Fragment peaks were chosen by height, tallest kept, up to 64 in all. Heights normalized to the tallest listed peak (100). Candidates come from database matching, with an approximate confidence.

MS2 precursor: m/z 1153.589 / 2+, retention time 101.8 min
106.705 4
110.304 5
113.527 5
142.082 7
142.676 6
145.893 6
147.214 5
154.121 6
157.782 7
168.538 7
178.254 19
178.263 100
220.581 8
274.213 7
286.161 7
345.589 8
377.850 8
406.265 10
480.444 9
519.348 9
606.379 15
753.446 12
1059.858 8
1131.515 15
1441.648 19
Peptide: [TMTpro]-TISFIPPDGEFELMSYR [0.90]
Chemical formula: C100[13C]7H161N21[15N]2O31S
Bond coverage: 5 of 16
Order not fixed by the main ion series: I5-D8, G9-R17
Ion assignments:
y9	1131.515
b1	406.265
b2	519.348
b3	606.379
b4	753.446

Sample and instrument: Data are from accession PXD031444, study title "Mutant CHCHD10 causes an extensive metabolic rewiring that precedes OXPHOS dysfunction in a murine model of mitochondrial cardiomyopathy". Source organism: Mus musculus. Experimental condition: material: heart. The protease used was trypsin. Run on Orbitrap Fusion Lumos, fragmented with HCD.